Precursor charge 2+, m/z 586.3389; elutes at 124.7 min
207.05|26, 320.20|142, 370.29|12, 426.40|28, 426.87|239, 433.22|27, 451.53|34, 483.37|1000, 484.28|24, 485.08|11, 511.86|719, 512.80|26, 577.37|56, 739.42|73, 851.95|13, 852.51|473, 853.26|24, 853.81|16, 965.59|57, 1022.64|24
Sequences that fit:
1. [+304.2071]-YSALIIGM 0.99
Formula: C48[13C]7H91N9[15N]2O14S
Calculated monoisotopic mass: 1170.6643 Da
Error: -0.9 ppm
Share of listed intensity explained: 37%
Protein match: ATP synthase F(0) complex subunit e, mitochondrial (Atp5me, Q06185)
Precursor neutral mass: 1170.663 Da
Peptide ends: one end was not made by the enzyme
Order not fixed by the main ion series: Y1-L4
Peak annotations:
852.51 b5
426.87 b5^2
320.20 y3
739.42 b4
965.59 b6
577.37 prec-H2O^2
433.22 y4
207.05 y2
1022.64 b7

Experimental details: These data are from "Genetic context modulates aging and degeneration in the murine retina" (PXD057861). The sample originates from Mus musculus. Recorded for this sample: material: retina; mixed conditions: nine mouse strains at 4, 12 and 18 months, both sexes, plus pooled carrier channel. Proteolysis was carried out with trypsin. Precursors were fragmented using CID; instrument: Orbitrap Eclipse. Fragment m/z values are accurate only to about 0.5.